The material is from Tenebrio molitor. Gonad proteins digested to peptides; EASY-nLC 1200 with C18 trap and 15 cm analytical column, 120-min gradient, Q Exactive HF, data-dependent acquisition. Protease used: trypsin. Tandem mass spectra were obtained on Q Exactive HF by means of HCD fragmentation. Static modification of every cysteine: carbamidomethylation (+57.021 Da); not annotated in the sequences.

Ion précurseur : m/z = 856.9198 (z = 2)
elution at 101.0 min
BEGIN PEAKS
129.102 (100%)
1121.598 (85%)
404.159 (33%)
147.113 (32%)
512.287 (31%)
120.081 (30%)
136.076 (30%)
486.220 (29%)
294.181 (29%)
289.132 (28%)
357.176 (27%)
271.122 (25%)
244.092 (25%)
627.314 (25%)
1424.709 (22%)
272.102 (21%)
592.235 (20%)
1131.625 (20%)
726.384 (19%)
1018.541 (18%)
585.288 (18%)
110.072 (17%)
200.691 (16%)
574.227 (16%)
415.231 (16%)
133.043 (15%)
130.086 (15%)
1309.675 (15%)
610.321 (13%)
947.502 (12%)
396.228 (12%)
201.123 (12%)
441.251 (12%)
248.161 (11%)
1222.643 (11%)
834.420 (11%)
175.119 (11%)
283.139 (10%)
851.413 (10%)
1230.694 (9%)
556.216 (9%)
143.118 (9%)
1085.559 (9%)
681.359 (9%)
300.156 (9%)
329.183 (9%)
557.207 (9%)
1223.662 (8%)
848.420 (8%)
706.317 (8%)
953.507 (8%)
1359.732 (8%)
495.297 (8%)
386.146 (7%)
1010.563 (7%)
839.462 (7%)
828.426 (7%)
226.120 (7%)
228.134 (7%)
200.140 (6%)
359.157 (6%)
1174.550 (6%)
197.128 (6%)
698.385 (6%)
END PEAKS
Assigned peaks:
immonium F: 120.08
y1-H2O: 129.10
y1-NH3: 130.09
a1: 133.04
y1: 147.11
internal-NI-CO: 200.14
internal-NI: 228.13
b2-H2O: 271.12
b2-NH3: 272.10
internal-PAN: 283.14
b2: 289.13
y2: 294.18
internal-STPA: 357.18
b3-H2O: 386.15
b3: 404.16
y3: 441.25
y4: 512.29
b5-H2O: 574.23
b5: 592.24
internal-PANIVD: 610.32
y5: 627.31
y6: 726.38
y7: 839.46
y8: 953.51
y10: 1121.60
y11: 1222.64
y12: 1309.68
y13: 1424.71
Hits:
* CKDSTPANIVDAFFK - high, 99%
PTMs: only the fixed ones
Theoretical neutral mass: 1711.8240 Da
Matched intensity: 61%
Species: Tenebrio molitor
Precursor neutral mass: 1711.825 Da
Order taken from the database: C1-K2, P6-A7